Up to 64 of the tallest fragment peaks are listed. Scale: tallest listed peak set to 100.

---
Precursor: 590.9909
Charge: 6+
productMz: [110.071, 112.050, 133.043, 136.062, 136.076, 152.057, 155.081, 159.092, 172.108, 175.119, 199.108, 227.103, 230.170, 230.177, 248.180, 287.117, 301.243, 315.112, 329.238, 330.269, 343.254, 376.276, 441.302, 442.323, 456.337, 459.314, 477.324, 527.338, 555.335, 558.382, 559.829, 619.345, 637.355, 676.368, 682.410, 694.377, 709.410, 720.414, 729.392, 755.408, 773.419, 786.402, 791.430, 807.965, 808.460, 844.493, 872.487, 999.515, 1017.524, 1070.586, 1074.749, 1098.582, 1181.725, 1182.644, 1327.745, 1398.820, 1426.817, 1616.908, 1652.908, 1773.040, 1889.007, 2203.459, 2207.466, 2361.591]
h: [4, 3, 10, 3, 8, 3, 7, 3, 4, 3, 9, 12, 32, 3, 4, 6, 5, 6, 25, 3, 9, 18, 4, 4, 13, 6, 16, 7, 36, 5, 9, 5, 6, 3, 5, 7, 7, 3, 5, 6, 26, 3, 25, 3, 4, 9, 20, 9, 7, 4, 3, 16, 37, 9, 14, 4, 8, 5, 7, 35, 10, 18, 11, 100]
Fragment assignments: 376.276 y1 +K(tmt), 477.324 y2 +T, 637.355 y3 +C(cam), 694.377 y4 +G, 791.430 y5 +P, 1017.524 y7 +PE, 1889.007 y13, 329.238 b1 +(tmt)-V, 555.335 b3 +PE, 709.410 b5 +PG, 1327.745 b8 +C(cam)TK(tmt), 1426.817 b9 +V, 1652.908 b11 +PE, 459.314 y2-H2O, 619.345 y3-H2O, 676.368 y4-H2O, 773.419 y5-H2O, 999.515 y7-H2O, 1098.582 y8-H2O, 301.243 a1, 527.338 a3, 1398.820 a9, 315.112 int PGC(cam), 558.382 int TK(tmt)V, 872.487 int PGC(cam)TK(tmt)V, 133.043 immonium C(cam), 230.170 intact tag
Proposed sequence: (tmt)-VPEPGC(cam)TK(tmt)VPEPGC(cam)TK(tmt)VPEPGC(cam)TK(tmt), 99%
Modifications: a TMT 6/10/11-plex tag on the N-terminus, carbamidomethylation on C6, a TMT 6/10/11-plex tag on K8, carbamidomethylation on C14, a TMT 6/10/11-plex tag on K16, carbamidomethylation on C22 and a TMT 6/10/11-plex tag on K24
Precursor error: +1.6 ppm
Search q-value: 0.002
Protein: Small proline-rich protein 3 (SPRR3, Q9UBC9)
Residues: 61-84
Species: Homo sapiens
Neutral mass: 3539.902 Da

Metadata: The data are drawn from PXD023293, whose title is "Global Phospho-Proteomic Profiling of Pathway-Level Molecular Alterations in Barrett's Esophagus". The material is from Homo sapiens. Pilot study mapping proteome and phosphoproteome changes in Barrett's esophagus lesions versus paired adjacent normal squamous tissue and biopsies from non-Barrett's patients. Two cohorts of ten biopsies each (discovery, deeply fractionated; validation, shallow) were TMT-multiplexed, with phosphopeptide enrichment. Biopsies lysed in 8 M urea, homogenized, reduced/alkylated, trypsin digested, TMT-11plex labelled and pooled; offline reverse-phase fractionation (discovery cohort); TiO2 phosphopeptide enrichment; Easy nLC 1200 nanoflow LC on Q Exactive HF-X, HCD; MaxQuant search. Recorded for this sample: material: esophageal biopsy; multiplexed: Barrett's esophagus, paired adjacent normal and non-Barrett's control biopsies. Peptides were generated by digestion with trypsin. Instrument for these spectra: Q Exactive HF-X. Peaks come from MaxQuant's processed lists, in which most multiply charged fragments are given as 1+.